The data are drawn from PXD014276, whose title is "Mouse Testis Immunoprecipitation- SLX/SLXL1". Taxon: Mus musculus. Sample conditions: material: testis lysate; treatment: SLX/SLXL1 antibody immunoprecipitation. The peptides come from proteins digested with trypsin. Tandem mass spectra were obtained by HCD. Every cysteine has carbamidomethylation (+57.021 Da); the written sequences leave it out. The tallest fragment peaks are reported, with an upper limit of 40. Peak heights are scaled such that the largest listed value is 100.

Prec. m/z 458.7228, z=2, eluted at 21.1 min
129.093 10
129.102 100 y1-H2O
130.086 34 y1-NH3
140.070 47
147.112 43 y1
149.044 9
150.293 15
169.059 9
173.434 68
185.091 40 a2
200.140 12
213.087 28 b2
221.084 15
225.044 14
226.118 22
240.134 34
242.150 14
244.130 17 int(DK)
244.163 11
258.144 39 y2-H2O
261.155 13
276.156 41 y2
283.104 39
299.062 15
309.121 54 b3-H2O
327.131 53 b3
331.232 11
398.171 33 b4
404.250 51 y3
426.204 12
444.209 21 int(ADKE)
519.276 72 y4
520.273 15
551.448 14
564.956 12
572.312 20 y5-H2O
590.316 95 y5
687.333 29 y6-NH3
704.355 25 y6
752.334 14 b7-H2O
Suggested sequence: (-17.03)-QTNADKEK (firm, 99%)
PTMs: cyclisation to pyroglutamate on the N-terminus
Elemental formula: C37H61N11O16
Bonds covered: 6 of 7
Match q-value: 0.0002
Protein match: Thyroid hormone receptor-associated protein 3 (Thrap3, Q569Z6)
Organism: Mus musculus
Neutral mass: 915.431 Da
Residues whose order the peaks leave open: Q1-T2